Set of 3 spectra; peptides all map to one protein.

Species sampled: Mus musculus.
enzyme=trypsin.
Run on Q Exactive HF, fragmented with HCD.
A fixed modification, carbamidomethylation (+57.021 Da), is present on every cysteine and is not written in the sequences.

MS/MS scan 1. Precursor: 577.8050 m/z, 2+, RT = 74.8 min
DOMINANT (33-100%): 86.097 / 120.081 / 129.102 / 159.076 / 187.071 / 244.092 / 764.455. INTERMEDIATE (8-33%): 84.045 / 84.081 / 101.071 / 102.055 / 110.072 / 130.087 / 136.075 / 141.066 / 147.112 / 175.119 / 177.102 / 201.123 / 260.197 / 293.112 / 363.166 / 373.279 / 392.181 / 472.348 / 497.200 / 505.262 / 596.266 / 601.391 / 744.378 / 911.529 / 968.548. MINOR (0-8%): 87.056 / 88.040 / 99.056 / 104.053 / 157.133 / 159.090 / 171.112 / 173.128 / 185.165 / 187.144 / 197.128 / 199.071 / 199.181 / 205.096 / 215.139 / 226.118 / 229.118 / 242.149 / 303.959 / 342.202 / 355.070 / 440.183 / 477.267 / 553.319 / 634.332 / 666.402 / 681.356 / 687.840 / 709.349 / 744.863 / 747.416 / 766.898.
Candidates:
1. DAGFYEVILK, probability 0.99
Marked peaks:
147.112,y1
260.197,y2
373.279,y3
472.348,y4
601.391,y5
764.455,y6
911.529,y7
968.548,y8
187.071,b2
244.092,b3
129.102,y1-H2O
130.087,y1-NH3
88.040,a1
159.076,a2
177.102,int(GF-CO)
201.123,int(EV-CO)
205.096,int(GF)
229.118,int(EV)
293.112,int(YE)
342.202,int(EVI)
392.181,int(YEV)
440.183,int(FYE)
497.200,int(GFYE)
505.262,int(YEVI)
84.045,imm. E-H2O
84.081,imm. K-NH3
86.097,imm. L/I
102.055,imm. E
120.081,imm. F
136.075,imm. Y

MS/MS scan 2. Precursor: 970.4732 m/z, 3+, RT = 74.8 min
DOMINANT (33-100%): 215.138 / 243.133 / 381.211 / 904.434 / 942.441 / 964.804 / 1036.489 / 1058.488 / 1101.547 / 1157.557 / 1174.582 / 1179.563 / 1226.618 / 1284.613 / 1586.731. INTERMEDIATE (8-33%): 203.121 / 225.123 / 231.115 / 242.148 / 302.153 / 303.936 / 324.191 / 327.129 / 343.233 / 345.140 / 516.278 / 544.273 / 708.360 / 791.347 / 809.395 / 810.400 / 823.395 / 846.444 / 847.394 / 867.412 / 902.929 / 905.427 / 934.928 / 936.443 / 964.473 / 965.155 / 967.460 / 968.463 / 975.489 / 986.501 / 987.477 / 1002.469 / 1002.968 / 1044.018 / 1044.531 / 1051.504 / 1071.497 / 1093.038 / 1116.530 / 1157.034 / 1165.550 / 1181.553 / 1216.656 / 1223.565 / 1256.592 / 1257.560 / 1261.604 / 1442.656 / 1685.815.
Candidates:
1. ELVGYYIEASVVGSGKWEPCNNNPVK, probability 0.99
Marked peaks:
343.233,y3
942.441,y8
1071.497,y9
1257.560,y10
1442.656,y12
1586.731,y14
1685.815,y15
936.443,y17(2+)
1036.489,y19(2+)
1093.038,y20(2+)
1174.582,y21(2+)
1284.613,y23(2+)
243.133,b2
967.460,b8
1165.550,y21-H2O(2+)
225.123,b2-H2O
324.191,b3-H2O
381.211,b4-H2O
544.273,b5-H2O
975.489,b18-H2O(2+)
215.138,a2
964.473,prec-H2O(3+)
964.804,prec-NH3(3+)

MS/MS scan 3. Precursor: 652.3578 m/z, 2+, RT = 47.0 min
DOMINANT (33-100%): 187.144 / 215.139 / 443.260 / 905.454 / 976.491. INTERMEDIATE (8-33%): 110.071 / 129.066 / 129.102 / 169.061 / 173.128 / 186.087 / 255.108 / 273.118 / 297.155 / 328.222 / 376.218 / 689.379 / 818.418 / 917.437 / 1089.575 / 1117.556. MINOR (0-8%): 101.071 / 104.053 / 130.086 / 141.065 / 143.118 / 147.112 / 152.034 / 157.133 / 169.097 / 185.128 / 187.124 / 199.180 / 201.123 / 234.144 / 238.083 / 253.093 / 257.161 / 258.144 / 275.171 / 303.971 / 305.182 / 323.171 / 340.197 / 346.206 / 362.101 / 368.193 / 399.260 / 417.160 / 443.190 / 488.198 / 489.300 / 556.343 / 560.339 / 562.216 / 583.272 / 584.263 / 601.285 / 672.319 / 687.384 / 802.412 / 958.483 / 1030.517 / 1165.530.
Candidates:
1. TLLASEEAIAASK, probability 0.99
Marked peaks:
147.112,y1
234.144,y2
305.182,y3
376.218,y4
489.300,y5
560.339,y6
689.379,y7
818.418,y8
905.454,y9
976.491,y10
1089.575,y11
215.139,b2
328.222,b3
399.260,b4
129.102,y1-H2O
130.086,y1-NH3
958.483,y10-H2O
187.144,a2
157.133,int(LA-CO)
185.128,int(LA)
417.160,int(ASEE)

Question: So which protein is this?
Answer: Myomesin-1 (Myom1, Q62234).